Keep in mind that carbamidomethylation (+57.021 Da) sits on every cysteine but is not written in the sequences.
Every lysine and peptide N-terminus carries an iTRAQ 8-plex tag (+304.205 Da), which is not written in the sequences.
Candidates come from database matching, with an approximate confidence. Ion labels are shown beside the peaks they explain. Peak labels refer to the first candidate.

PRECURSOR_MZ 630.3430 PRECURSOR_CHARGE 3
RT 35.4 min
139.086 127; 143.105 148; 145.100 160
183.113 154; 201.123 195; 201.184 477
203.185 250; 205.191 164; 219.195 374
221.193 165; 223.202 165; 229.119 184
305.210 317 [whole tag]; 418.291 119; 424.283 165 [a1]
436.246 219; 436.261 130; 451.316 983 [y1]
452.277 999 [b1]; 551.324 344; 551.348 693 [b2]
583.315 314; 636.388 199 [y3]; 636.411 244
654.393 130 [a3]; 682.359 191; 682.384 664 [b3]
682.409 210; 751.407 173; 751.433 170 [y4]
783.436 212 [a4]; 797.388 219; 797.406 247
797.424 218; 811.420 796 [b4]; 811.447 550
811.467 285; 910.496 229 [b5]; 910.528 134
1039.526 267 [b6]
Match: FVMEVEVDGQK
Probability: 99%
Other possibilities: n/a
Modifications: only the fixed ones | Precursor error: -8.1 ppm | Matched intensity: 49% | Backbone bonds with an ion: 9 of 10 | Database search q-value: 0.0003 | Stretches of unproven order: G9-Q10

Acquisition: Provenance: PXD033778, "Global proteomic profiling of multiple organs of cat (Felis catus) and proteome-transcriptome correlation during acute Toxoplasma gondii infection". Origin (species): Felis catus. Sample conditions: time: 7 days post-infection. The enzyme used for digestion was trypsin. Run on TripleTOF 5600.